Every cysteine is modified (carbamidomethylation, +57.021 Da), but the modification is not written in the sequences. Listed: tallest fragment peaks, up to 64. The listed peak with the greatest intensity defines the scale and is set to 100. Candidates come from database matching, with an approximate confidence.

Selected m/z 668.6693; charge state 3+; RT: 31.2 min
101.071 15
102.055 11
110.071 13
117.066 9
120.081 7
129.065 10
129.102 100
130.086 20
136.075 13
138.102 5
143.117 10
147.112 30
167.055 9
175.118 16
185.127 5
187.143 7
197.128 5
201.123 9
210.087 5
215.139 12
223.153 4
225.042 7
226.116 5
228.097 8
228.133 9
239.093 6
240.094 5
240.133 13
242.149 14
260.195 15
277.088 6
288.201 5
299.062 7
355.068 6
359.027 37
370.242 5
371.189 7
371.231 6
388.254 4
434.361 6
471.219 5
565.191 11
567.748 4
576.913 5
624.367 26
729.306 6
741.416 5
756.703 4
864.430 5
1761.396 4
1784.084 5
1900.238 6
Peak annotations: immonium Q (101.071), immonium E (102.055), y1-H2O (129.102), y1-NH3 (130.086), y1 (147.112), b2-H2O (210.087), b2 (228.097), y2 (260.195), y3-H2O (370.242), y3-NH3 (371.231), y3 (388.254), b4 (471.219), b6 (729.306), y6-NH3 (741.416)
Candidates:
* (fo)-AQKDEEKM(ox)EIQEIQLK | 40%
Neutral mass: 2002.986 Da

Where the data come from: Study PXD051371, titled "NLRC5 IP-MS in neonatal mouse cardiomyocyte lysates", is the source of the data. The sample derives from Mus musculus. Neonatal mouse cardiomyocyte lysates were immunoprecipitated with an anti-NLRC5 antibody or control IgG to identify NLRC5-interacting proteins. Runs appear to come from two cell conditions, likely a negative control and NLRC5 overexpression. Protease used: trypsin. The measurements used Q Exactive HF as the mass spectrometer and HCD for fragmentation.